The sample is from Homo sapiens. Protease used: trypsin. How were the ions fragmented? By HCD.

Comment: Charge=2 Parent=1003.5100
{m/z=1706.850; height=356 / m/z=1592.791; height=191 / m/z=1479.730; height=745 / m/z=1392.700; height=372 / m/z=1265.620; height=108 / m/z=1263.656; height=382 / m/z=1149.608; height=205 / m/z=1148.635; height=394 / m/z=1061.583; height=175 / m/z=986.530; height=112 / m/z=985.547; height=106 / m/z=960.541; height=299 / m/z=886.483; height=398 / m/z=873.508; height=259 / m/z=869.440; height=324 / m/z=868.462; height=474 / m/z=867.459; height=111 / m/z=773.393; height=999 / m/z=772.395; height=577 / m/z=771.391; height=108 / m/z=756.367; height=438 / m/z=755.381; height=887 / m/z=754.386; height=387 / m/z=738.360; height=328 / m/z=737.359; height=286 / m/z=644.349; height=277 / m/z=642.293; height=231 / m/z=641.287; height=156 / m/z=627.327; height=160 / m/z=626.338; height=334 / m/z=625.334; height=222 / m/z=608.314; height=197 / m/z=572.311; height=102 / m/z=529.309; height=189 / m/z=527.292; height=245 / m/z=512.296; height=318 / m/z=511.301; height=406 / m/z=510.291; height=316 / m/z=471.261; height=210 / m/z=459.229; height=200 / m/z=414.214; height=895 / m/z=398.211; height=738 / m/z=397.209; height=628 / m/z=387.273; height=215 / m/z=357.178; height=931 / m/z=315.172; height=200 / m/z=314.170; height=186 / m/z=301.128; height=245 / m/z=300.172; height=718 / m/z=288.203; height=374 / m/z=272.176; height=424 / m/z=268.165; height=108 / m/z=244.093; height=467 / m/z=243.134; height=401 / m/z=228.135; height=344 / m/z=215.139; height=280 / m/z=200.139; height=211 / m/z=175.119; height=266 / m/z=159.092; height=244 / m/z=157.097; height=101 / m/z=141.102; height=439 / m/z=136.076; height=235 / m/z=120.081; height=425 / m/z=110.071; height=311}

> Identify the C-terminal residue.
R (arginine).

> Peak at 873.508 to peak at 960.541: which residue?
That is a gap of 87.033, so it matches serine (S) (residue mass 87.032).

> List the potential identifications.
IWNLSEN[Deamidated]STSGSTQLVLR, confident, 99%

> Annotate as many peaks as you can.
immonium W 159.092 | y1 175.119 | a2 272.176 | y2 288.203 | b2 300.172 | y3 387.273 | b3 414.214 | b4 527.292 | y8 873.508 | y9 960.541 | y10 1061.583 | y11 1148.635 | y12 1263.656 | y13 1392.700 | y14 1479.730 | y15 1592.791 | y16 1706.850

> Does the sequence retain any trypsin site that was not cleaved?
The peptide contains none.

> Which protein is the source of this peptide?
F-box-like/WD repeat-containing protein TBL1XR1 (TBL1XR1, Q9BZK7), residues 195 to 212.

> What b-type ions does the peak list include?
b2, b3 and b4.